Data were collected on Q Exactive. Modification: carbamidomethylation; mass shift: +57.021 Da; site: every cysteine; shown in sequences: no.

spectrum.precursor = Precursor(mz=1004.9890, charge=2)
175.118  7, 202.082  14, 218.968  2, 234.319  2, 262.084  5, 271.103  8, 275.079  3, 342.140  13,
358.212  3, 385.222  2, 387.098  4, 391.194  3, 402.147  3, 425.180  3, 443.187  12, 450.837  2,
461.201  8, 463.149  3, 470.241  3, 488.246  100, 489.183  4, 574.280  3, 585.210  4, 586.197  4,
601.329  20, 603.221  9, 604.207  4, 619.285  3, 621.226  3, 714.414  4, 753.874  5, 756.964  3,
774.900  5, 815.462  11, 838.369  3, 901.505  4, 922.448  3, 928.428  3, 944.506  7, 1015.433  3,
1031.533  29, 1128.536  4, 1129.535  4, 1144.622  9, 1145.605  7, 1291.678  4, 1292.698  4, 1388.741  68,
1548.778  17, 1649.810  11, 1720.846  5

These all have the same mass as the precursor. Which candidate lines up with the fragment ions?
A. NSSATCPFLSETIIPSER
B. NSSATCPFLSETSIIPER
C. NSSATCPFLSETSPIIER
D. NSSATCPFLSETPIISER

Choice A, NSSATCPFLSETIIPSER.

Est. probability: 0.99
Assigned peaks: 175.118 y1 | 202.082 b2 | 262.084 TC internal | 271.103 b3-18 | 342.140 b4-18 | 358.212 PFL internal | 391.194 y3 | 443.187 b5-18 | 461.201 b5 | 470.241 y4-18 | 488.246 y4 | 574.280 PFLSE internal | 601.329 y5 | 603.221 b6-18 | 604.207 b6-17 | 621.226 b6 | 714.414 y6 | 774.900 y13^2+ | 815.462 y7 | 944.506 y8 | 1031.533 y9 | 1144.622 y10 | 1291.678 y11 | 1292.698 y11 iso1 | 1388.741 y12 | 1548.778 y13 | 1649.810 y14 | 1720.846 y15